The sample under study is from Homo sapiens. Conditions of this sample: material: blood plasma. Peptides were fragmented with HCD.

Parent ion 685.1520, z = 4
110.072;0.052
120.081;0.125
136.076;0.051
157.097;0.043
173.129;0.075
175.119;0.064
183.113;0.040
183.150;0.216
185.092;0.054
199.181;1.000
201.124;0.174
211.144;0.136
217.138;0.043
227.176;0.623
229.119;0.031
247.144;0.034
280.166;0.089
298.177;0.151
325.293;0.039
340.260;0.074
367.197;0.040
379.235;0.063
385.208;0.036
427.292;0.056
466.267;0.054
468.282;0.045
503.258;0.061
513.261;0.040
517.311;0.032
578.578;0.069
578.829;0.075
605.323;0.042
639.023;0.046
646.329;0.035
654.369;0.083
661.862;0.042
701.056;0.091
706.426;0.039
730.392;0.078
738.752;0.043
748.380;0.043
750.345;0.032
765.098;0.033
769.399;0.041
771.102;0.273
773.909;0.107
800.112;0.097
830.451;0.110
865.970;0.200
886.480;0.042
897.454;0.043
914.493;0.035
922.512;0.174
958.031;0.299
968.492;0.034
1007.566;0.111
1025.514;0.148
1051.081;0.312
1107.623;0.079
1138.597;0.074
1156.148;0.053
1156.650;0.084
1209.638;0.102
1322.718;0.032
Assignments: y1 = 175.119 | y4 = 517.311 | y5 = 654.369 | y6 = 769.399 | y7 = 897.454 | y8 = 968.492 | y9 = 1025.514 | y9++ = 513.261 | y10 = 1138.597 | y11 = 1209.638 | y11++ = 605.323 | y12 = 1322.718 | y12++ = 661.862 | y13++ = 730.392 | y14++ = 773.909 | y15++ = 830.451 | y16++ = 865.970 | y17++ = 922.512 | y18++ = 958.031 | y18+++ = 639.023 | y19++ = 1007.566 | y20++ = 1051.081 | y20+++ = 701.056 | y21++ = 1107.623 | y21+++ = 738.752 | y22++ = 1156.148 | y22+++ = 771.102 | y23+++ = 800.112 | b2 = 227.176 | b3 = 340.260 | b4 = 427.292 | a2 = 199.181 | internal-SP-CO = 157.097 | internal-LS-CO = 173.129 | internal-LS-H2O = 183.113 | internal-PL-CO = 183.150 | internal-SP = 185.092 | internal-LS = 201.124 | internal-PL = 211.144 | internal-LSP-H2O = 280.166 | internal-LSP = 298.177 | internal-SPLS = 385.208 | internal-PLSVA = 468.282 | immonium H = 110.072 | y22++ iso1 = 1156.650
Sequence: LILSPLSVALALSHLALGAQN[Deamidated]HTLQR
Match confidence: 95%
Alternatives: none found
Modified residues: deamidation on N21
Mass error: +5.1 ppm
Species: Homo sapiens